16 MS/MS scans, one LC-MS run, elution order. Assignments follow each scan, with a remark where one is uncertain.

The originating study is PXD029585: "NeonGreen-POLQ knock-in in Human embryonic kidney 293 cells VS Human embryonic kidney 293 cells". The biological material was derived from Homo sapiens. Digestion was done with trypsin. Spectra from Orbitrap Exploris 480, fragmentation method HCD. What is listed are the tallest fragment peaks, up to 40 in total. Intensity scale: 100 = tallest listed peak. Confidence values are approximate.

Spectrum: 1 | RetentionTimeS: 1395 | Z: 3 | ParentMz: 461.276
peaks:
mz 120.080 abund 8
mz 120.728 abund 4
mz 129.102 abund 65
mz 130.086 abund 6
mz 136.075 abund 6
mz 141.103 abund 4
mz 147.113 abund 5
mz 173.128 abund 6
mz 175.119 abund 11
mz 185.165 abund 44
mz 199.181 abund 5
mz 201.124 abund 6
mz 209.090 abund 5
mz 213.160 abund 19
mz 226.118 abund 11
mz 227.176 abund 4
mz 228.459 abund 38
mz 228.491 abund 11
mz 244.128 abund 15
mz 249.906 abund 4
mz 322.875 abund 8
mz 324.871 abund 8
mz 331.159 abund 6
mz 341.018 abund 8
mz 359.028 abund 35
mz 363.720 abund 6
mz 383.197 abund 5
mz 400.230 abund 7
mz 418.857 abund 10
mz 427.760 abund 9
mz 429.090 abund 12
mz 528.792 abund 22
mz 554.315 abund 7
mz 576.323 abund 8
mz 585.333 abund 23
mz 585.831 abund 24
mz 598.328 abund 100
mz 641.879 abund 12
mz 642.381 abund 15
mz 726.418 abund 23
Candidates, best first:
1. VLLSDKKPTPQR | 0.99
Peak identities:
  173.128 internal LS-CO
  175.119 y1+
  185.165 a2+
  199.181 internal LL-CO
  201.124 internal LS
  213.160 b2+
  226.118 internal PQ
  227.176 internal LL
  244.128 internal DK
  331.159 internal SDK
  363.720 y6++
  383.197 y3-NH3+
  400.230 y3+
  427.760 y7++
  528.792 y9++
  576.323 y10-H2O++
  585.333 y10++
  585.831 y10++ isotope
  598.328 y5+
  641.879 y11++
  642.381 y11++ isotope
  726.418 y6+

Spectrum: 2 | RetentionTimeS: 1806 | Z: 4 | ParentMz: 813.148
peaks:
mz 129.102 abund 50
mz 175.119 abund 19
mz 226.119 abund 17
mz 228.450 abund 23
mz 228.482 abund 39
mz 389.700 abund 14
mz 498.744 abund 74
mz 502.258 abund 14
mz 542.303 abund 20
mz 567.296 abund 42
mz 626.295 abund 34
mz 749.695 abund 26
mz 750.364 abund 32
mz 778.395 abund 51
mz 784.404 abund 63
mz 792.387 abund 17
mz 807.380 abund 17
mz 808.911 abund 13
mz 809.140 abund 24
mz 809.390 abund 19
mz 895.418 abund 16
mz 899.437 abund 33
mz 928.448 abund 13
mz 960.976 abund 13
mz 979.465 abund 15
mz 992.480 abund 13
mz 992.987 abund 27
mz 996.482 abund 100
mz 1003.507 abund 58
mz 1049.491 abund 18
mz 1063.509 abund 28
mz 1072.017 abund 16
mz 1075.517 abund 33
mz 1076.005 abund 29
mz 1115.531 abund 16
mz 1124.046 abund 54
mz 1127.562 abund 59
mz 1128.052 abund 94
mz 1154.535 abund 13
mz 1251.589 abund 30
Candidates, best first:
1. GRQPGAPGGPQPPGSDRNQCPAKPDGGGAPNGVR | 0.90
Peak identities:
  175.119 y1+
  226.119 internal QP
  389.700 b9++
  498.744 y11++
  502.258 b11++
  542.303 y5+
  567.296 b6+
  749.695 y23+++
  778.395 b9+
  784.404 y9+
  792.387 y24+++
  899.437 y10+
  979.465 b20++
  996.482 y11+
  1003.507 b11+
  1063.509 b22++
  1075.517 y22++
  1115.531 y23-NH3++
  1124.046 y23++
  1127.562 b23++

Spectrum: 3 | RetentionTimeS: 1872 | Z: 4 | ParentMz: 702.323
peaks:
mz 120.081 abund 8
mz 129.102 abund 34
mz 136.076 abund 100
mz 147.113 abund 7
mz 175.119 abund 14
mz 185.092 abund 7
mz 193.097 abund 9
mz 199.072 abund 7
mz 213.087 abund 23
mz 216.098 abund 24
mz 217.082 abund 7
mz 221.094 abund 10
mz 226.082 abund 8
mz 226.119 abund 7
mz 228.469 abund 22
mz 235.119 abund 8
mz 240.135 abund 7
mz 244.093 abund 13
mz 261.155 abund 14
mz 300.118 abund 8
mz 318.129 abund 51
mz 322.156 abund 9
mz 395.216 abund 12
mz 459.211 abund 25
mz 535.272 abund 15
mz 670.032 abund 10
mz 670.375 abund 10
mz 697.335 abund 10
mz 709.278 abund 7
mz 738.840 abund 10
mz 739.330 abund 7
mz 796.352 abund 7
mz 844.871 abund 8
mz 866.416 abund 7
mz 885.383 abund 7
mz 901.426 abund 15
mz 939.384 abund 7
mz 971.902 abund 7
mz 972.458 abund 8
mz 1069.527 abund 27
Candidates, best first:
1. NEGSYGGHHHPSAPHATPAGFYSSVNK | 0.60
Peak identities:
  120.081 immonium F
  129.102 y1-H2O+
  136.076 immonium Y
  147.113 y1+
  185.092 internal PS
  193.097 internal YG-CO
  216.098 a2+
  221.094 internal YG
  226.082 b2-H2O+
  226.119 internal PAG
  235.119 internal HP
  244.093 b2+
  261.155 y2+
  459.211 internal HHPS
  535.272 y10++
  901.426 y8+
  939.384 b9+
  1069.527 y10+

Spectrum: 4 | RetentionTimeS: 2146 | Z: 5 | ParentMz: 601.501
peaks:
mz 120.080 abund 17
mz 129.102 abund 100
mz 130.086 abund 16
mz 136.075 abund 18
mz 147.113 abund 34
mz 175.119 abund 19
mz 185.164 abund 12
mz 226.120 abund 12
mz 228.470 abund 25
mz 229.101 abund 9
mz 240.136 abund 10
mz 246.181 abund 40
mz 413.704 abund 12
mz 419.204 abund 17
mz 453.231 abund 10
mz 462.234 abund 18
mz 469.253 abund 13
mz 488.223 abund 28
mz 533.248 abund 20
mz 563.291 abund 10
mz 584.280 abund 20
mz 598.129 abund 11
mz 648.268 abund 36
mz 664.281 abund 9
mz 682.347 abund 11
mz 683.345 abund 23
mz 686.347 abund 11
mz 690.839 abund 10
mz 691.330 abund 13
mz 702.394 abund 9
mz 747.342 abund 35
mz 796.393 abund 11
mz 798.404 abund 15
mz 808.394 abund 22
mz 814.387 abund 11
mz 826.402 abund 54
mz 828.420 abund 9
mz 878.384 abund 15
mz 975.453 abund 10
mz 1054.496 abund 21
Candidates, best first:
1. KQIDNRLPELSHPQSDGVDSTSHTDVK | 0.60
Peak identities:
  120.080 b2-H2O++
  129.102 y1-H2O+
  130.086 y1-NH3+
  147.113 y1+
  240.136 b2-NH3+
  246.181 y2+
  686.347 y6+
Further peaks fit a co-eluting peptide: IERPGEGSPMVDNPM[Oxidation]R, 3+, precursor 600.95. Ions: y1+ 175.119, y3+ 419.204, y4+ 533.248, b6+ 682.347, y6+ 747.342, b8+ 826.402, y7+ 878.384, b10+ 1054.496

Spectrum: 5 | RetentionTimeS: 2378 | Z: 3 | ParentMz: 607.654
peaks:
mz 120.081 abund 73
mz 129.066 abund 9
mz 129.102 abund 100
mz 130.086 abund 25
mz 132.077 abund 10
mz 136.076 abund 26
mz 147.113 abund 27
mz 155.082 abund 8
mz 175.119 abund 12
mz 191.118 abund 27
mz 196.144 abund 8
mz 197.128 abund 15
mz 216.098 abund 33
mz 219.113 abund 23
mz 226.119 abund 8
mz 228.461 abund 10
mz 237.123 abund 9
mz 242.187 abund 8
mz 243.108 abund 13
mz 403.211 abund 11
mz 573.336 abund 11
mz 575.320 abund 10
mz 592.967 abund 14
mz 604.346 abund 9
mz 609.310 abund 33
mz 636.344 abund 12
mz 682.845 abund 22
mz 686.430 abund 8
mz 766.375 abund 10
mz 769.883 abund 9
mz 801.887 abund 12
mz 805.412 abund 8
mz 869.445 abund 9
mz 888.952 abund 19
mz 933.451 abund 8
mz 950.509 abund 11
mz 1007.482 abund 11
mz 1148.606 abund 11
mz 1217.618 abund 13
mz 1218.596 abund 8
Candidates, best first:
1. TNLKFPISDDRNSSVK | 0.90
Peak identities:
  120.081 immonium F
  129.102 y1-H2O+
  130.086 y1-NH3+
  147.113 y1+
  216.098 b2+
  403.211 y7++
  604.346 b5+
  609.310 y11++
  682.845 y12++
  805.412 y7+
  1007.482 y9+
  1217.618 y11+

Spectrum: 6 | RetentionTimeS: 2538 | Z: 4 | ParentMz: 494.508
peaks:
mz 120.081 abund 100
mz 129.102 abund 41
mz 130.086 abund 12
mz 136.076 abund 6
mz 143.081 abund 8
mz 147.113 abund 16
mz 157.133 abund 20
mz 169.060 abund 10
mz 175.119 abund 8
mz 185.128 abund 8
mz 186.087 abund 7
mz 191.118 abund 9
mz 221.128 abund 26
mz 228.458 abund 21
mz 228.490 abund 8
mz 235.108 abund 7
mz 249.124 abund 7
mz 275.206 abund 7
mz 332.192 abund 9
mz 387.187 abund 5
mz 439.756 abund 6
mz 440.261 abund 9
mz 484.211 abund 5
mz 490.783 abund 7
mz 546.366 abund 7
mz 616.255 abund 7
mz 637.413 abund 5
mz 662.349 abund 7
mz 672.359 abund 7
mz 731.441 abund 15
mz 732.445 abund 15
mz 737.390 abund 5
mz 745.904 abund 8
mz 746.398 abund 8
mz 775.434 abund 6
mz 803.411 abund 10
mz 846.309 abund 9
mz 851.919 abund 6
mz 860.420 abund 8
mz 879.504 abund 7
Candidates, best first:
1. LAANDFFRHQLSKDGQK | 0.99
Peak identities:
  120.081 immonium F
  129.102 y1-H2O+
  130.086 y1-NH3+
  143.081 internal AA
  147.113 y1+
  157.133 a2+
  185.128 b2+
  186.087 internal AN
  332.192 y3+
  662.349 y6+
  672.359 y11++
  737.390 y12-NH3++
  745.904 y12++
  775.434 y7+
  803.411 y13++
  851.919 y14-NH3++
  860.420 y14++
Further peaks fit a co-eluting peptide: KEENDDDFTFGQSALKK, 4+, precursor 493.74. Ions: y2+ 275.206, b3+ 387.187, b5+ 616.255, y7+ 731.441, b7+ 846.309

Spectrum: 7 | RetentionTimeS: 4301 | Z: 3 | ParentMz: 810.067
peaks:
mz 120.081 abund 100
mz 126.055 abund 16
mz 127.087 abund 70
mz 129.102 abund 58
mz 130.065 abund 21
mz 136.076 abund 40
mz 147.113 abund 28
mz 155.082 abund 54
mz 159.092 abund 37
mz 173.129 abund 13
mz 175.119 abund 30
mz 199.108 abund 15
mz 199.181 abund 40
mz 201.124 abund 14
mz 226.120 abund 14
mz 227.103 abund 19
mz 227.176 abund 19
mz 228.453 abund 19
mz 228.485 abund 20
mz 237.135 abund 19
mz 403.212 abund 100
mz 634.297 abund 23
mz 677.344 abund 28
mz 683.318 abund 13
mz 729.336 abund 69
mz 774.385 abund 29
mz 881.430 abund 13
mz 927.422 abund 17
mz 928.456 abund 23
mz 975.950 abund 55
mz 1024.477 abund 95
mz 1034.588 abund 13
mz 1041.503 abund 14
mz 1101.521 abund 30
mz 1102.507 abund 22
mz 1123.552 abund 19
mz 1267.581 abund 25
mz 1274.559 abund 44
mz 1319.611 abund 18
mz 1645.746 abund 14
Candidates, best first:
1. LLGPPPPPRGGDPFWDGPGDPMR | 0.90
Peak identities:
  120.081 immonium F
  127.087 internal GP-CO
  155.082 internal GP
  159.092 immonium W
  175.119 y1+
  199.181 a2+
  227.176 b2+
  403.212 y3+
  729.336 y7+
  927.422 y17++
  975.950 y18++
  1024.477 y19++
  1101.521 y21++
  1274.559 y11+

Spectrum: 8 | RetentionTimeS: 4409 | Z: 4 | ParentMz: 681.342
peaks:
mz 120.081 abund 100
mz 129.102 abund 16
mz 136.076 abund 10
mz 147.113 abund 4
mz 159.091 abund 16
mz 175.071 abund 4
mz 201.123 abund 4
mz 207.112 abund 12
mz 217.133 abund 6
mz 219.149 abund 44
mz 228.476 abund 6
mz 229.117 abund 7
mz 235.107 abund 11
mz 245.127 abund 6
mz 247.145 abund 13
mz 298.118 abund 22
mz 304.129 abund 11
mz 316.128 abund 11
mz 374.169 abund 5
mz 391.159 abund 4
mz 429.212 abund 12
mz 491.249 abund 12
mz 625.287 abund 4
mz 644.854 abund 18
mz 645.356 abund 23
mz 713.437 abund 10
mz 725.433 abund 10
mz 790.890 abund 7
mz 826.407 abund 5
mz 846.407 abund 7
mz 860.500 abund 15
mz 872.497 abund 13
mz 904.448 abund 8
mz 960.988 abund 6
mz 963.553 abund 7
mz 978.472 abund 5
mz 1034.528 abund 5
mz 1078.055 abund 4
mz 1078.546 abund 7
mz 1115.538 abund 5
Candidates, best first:
1. VFSSFSFLVQHQSIHTEEKPFEV | 0.90
Peak identities:
  120.081 immonium F
  175.071 internal SS
  201.123 internal SI
  207.112 internal FS-CO
  217.133 internal PF-CO
  219.149 a2+
  229.117 y2-H2O+
  235.107 internal FS
  245.127 internal PF
  247.145 b2+
  374.169 internal PFE
  491.249 y4+
  790.890 y13++
  846.407 y14-NH3++
  904.448 y15++
  960.988 y16++
  978.472 y8+
  1034.528 y17++
  1078.055 y18++
  1115.538 y9+

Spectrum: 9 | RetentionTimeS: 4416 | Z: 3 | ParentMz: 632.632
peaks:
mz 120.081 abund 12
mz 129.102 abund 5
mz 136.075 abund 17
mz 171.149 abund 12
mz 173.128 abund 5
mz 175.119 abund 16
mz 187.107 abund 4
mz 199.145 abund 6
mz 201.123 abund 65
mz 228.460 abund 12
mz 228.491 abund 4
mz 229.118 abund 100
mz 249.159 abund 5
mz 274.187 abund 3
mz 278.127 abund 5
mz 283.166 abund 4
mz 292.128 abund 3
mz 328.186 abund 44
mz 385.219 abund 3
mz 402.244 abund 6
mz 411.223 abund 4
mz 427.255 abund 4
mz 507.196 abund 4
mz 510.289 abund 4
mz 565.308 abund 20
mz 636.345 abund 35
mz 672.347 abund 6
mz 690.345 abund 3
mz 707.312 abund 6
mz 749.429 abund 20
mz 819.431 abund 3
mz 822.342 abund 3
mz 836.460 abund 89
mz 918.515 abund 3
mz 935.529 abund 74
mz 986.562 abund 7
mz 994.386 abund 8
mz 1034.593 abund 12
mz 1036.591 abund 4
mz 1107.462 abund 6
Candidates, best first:
1. ELYANVVLGDDSLNDCR | 0.90
Peak identities:
  136.075 immonium Y
  175.119 y1+
  278.127 y2+
  507.196 y4+
  690.345 b6+
  707.312 y6+
  822.342 y7+
  994.386 y9+
  1107.462 y10+

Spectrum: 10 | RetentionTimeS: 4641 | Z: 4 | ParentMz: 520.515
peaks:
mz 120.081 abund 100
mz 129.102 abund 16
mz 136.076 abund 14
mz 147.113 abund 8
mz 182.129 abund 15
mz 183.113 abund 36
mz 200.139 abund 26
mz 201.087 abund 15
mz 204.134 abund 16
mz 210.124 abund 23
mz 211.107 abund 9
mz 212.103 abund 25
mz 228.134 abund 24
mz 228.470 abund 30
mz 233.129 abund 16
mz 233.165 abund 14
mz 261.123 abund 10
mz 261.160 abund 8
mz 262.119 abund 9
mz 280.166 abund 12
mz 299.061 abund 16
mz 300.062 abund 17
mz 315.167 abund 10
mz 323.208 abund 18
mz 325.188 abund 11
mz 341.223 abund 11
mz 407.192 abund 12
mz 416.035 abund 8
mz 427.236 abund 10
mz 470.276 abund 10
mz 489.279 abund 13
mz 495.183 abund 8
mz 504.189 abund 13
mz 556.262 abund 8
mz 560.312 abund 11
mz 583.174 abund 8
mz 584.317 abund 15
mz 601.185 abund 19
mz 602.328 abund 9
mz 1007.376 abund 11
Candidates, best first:
1. QAAKPPDLNPETEESIPSR | 0.60
Peak identities:
  228.134 y4-NH3++
  280.166 y5++

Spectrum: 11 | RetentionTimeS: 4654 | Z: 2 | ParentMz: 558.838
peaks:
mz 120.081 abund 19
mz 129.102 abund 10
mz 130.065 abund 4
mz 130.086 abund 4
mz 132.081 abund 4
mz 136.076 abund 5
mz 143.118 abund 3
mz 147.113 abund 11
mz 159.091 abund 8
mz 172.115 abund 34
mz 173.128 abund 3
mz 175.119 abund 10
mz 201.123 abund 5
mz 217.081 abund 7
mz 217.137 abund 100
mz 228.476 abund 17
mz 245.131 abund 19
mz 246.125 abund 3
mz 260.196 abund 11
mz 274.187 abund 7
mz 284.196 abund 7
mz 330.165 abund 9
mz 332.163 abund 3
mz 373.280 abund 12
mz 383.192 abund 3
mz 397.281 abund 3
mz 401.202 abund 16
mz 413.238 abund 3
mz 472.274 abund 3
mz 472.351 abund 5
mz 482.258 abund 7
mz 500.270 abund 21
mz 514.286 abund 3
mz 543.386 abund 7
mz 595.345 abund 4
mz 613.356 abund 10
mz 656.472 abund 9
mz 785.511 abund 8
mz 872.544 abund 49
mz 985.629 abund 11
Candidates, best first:
1. MLSELAVILK | 0.99
Peak identities:
  129.102 y1-H2O+
  130.086 y1-NH3+
  147.113 y1+
  173.128 internal LS-CO
  201.123 internal LS
  217.081 internal SE
  217.137 a2+
  245.131 b2+
  260.196 y2+
  284.196 internal LAV
  330.165 internal LSE
  332.163 b3+
  373.280 y3+
  397.281 internal LAVI
  401.202 internal SELA
  413.238 internal ELAV
  472.351 y4+
  543.386 y5+
  656.472 y6+
  785.511 y7+
  872.544 y8+
  985.629 y9+

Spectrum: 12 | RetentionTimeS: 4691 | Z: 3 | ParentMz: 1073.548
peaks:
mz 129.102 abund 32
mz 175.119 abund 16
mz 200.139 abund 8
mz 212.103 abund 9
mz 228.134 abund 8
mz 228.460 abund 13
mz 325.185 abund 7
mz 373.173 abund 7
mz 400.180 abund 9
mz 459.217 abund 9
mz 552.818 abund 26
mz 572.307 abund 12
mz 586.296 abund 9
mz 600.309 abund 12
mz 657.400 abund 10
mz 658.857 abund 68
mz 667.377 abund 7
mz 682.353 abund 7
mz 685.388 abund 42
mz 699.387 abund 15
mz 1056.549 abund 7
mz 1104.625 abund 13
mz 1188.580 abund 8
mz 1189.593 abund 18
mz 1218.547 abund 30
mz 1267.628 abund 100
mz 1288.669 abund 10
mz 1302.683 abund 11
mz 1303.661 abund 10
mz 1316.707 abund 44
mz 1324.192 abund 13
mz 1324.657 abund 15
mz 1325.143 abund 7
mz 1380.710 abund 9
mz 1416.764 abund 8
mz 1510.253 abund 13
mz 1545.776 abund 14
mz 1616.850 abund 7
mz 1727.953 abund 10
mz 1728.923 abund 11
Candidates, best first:
1. KASGDLIPWTVSEQFQDPDFGGLSGGRVVR | 0.90
Peak identities:
  175.119 y1+
  200.139 b2+
  228.134 internal GGL
  373.173 internal SGDL
  459.217 b5+
  552.818 y11++
  572.307 b6+
  658.857 y13++
  667.377 b7-H2O+
  685.388 b7+
  1104.625 y11+
  1267.628 y23++
  1316.707 y13+
  1380.710 y25++
  1510.253 y28++
  1545.776 y29++

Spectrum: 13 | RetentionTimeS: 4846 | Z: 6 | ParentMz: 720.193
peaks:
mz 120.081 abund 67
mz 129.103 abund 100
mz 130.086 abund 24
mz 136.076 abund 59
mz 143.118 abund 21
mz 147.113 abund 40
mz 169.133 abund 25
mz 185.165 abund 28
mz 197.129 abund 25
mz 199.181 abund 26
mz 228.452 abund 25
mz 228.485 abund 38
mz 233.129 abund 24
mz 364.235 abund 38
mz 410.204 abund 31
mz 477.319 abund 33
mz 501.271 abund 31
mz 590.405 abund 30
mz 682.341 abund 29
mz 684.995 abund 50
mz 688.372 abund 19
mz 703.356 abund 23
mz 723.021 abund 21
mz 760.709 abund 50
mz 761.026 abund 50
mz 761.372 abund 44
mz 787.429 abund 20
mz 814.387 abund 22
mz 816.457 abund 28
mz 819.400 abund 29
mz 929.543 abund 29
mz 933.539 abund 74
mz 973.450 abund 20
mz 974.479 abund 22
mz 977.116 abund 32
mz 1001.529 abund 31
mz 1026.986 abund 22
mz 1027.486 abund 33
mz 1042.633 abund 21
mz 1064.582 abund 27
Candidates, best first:
1. LLHLLLDDMPVKPYSDGEGGIEDENRSVSGFLHFDTATK | 0.90
Peak identities:
  120.081 immonium F
  129.103 y1-H2O+
  130.086 y1-NH3+
  136.076 immonium Y
  147.113 y1+
  169.133 internal PV-CO
  197.129 internal PV
  199.181 a2+
  364.235 b3+
  410.204 y7++
  477.319 b4+
  590.405 b5+
  682.341 y6+
  684.995 y18+++
  760.709 y21+++
  819.400 y7+
  933.539 b8+
  1026.986 y18++
  1027.486 y18++ isotope
  1064.582 b9+

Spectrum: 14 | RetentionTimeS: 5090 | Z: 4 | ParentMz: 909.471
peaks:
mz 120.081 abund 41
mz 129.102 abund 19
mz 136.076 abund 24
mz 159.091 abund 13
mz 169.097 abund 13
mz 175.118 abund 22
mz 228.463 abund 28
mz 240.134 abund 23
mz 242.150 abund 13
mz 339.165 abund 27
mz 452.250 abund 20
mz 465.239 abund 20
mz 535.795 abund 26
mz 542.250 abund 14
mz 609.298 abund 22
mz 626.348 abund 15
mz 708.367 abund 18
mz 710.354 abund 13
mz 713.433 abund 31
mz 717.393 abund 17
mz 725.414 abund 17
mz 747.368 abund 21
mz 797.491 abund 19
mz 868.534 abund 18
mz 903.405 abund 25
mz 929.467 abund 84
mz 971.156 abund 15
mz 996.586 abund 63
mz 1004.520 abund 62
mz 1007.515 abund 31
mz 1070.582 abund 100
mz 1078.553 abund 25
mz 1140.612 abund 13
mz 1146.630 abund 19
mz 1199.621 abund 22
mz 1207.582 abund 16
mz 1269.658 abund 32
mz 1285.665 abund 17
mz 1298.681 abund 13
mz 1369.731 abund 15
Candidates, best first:
1. IQDVGLVPMGGVM[Oxidation]SGAVPAAAAQEAVEEDIPIAKER | 0.50
2. IQDVGLVPM[Oxidation]GGVMSGAVPAAAAQEAVEEDIPIAKER | 0.40
The peaks do not settle the modification site.
Peak identities (top candidate):
  175.118 y1+
  240.134 internal PAA
  242.150 b2+
  339.165 b3-H2O+
  535.795 y9++
  626.348 b6+
  713.433 y6+
  725.414 b7+
  1004.520 y19++
  1070.582 y9+
  1199.621 y10+
  1298.681 y11+
  1369.731 y12+
Further peaks fit a co-eluting peptide: SPTSVGAFPSTSAFGQEAGEIVNSGFGK, 3+, precursor 910.44. Ions: y6+ 609.298, y7+ 708.367, b8+ 747.368, y10+ 1007.515, y11+ 1078.553

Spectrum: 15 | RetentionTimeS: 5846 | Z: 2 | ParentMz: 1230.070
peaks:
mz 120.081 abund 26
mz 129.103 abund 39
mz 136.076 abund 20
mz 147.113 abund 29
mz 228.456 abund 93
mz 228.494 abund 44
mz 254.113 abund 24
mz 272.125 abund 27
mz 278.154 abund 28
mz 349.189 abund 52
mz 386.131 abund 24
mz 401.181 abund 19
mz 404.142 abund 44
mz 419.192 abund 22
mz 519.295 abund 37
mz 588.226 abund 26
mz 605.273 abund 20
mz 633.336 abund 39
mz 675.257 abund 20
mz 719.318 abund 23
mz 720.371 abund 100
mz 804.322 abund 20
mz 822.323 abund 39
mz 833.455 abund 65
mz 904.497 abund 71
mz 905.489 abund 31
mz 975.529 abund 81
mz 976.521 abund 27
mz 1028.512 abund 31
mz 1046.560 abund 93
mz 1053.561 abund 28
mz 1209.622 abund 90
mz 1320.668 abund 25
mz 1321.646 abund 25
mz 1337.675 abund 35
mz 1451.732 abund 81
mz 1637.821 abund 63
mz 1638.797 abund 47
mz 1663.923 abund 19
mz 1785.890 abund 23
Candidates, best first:
1. SGSGDPSSFWNQYAAALSNGLAMK | 0.99
Peak identities:
  120.081 immonium F
  129.103 y1-H2O+
  136.076 immonium Y
  147.113 y1+
  254.113 internal PSS-H2O
  272.125 internal PSS
  278.154 y2+
  349.189 y3+
  386.131 b5-H2O+
  404.142 b5+
  419.192 internal PSSF
  519.295 y5+
  588.226 b7+
  605.273 internal PSSFW
  633.336 y6+
  675.257 b8+
  719.318 internal PSSFWN
  720.371 y7+
  804.322 b9-H2O+
  822.323 b9+
  833.455 y8+
  904.497 y9+
  975.529 y10+
  1028.512 y19++
  1046.560 y11+
  1209.622 y12+
  1320.668 y13-NH3+
  1337.675 y13+
  1451.732 y14+
  1637.821 y15+

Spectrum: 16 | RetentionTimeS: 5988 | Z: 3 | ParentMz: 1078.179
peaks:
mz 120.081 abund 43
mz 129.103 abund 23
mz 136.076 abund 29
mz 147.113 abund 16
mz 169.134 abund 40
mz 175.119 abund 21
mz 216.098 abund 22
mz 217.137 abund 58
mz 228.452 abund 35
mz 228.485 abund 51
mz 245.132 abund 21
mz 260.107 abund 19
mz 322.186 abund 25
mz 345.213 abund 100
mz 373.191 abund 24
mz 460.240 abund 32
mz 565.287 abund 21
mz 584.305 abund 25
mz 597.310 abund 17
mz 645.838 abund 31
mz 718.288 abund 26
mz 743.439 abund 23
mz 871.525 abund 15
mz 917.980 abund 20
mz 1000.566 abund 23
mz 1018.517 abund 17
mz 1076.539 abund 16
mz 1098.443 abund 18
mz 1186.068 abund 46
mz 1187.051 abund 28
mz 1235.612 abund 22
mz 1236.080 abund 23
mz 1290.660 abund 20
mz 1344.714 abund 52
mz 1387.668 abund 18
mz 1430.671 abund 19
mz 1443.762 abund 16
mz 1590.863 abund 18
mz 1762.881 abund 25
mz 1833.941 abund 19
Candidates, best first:
1. IMQSSSEVGYDAMAGDFVNMVEKGIIDPTK | 0.99
Peak identities:
  120.081 immonium F
  129.103 y1-H2O+
  136.076 immonium Y
  147.113 y1+
  216.098 internal QS
  217.137 a2+
  245.132 b2+
  260.107 internal MQ
  345.213 y3+
  373.191 b3+
  460.240 y4+
  871.525 y8+
  1000.566 y9+
  1018.517 y19++
  1186.068 y22++
  1235.612 y23++
  1344.714 y12+
  1430.671 y27++
  1590.863 y14+
  1833.941 y17+